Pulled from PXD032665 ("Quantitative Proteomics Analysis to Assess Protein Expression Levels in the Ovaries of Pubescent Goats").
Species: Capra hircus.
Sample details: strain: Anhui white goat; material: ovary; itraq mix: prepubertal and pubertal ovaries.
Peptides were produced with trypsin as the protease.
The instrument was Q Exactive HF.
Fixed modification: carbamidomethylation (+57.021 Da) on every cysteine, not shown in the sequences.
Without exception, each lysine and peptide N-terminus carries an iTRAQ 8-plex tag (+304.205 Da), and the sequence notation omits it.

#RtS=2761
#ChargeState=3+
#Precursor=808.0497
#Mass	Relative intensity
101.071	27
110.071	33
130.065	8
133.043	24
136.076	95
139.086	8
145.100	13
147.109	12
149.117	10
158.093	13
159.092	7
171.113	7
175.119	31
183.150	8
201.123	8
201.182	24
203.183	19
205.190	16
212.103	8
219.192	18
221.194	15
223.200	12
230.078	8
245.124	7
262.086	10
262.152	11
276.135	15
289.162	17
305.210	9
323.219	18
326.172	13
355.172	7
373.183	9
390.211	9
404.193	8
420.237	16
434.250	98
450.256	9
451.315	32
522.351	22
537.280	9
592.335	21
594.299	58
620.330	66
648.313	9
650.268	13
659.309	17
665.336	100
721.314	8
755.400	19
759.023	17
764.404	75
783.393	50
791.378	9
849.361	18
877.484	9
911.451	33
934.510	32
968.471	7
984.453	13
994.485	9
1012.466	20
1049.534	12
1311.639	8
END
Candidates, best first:
1) EWYQTCSNN(deam)GLVAGFQSR	high, 98%
Elemental formula: C98[13C]7H156N29[15N]O34S
Theoretical neutral mass: 2421.1326 Da
Intensity explained: 65%
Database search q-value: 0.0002
Species: Capra hircus
Residues the ladder does not order: T5-N8
Peak assignments: 101.071 [Imm-Q] | 133.043 [Imm-C(cam)] | 136.076 [Imm-Y] | 158.093 [y1-17] | 159.092 [Imm-W] | 171.113 [internal GL] | 175.119 [y1] | 230.078 [internal NN(deam)] | 245.124 [y2-17] | 262.086 [internal TC] | 262.152 [y2] | 276.135 [internal FQ] | 305.210 [tag ion] | 373.183 [y3-17] | 390.211 [y3] | 404.193 [internal AGFQ] | 434.250 [b1] | 537.280 [y4] | 592.335 [a2] | 594.299 [y5] | 620.330 [b2] | 648.313 [y6-17] | 665.336 [y6] | 755.400 [a3] | 764.404 [y7] | 783.393 [b3] | 877.484 [y8] | 911.451 [b4] | 934.510 [y9] | 994.485 [b5-18] | 1049.534 [y10]